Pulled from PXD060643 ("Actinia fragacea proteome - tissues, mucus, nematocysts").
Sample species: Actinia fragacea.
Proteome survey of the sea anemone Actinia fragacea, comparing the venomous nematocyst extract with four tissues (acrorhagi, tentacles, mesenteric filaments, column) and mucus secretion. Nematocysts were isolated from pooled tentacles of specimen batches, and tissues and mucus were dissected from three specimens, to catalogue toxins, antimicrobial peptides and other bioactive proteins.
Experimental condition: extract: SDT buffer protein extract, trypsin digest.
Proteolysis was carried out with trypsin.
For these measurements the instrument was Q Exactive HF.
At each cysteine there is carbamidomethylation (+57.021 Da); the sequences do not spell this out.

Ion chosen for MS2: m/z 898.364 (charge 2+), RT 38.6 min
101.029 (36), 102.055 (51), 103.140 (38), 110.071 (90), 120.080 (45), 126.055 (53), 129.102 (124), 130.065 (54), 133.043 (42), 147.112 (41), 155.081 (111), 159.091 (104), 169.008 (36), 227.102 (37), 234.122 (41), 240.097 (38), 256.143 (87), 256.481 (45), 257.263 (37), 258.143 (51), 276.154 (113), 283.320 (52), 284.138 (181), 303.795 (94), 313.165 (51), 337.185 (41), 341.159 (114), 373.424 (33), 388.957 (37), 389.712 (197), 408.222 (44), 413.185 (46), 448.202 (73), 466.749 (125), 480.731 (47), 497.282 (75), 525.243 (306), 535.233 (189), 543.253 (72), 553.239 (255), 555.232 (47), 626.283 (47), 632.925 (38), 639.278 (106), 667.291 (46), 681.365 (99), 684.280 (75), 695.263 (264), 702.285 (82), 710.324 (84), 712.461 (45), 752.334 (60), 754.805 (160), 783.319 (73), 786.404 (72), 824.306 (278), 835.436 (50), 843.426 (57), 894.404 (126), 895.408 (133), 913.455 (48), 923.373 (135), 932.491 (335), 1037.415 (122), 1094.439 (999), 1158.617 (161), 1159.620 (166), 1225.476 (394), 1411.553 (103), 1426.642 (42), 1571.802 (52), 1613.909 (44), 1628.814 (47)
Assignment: ETGPWMGNVECSGN(deam)EK
Confidence: secure
PTMs: deamidation on N14 | Elemental formula: C73H110N20O29S2 | Explained intensity: 53% | Cleavages seen: 13 of 15 | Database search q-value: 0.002 | Protein match: Deleted in malignant brain tumors 1 protein-like isoform X1 (LOC116300431, A0A6P8IAJ2) | Location: 737-752 | Order taken from the database: E1-T2, G13-N14
Matched peaks: 1094.44 is y10, 1225.48 is y11, 824.31 is y7, 695.26 is y6, 553.24 is b5-H2O, 535.23 is y5, 284.14 is int. PW, 754.81 is y13²⁺, 923.37 is y8, 129.10 is y1-H2O, 1037.42 is y9, 341.16 is int. GPW, 276.15 is y2, 155.08 is int. GP, 159.09 is imm W, 1411.55 is y12, 256.14 is int. PW-CO, 702.29 is b6, 684.28 is b6-H2O, 783.32 is y14²⁺, 448.20 is y4, 102.06 is a1, 258.14 is y2-H2O, 133.04 is imm C(cam), 147.11 is y1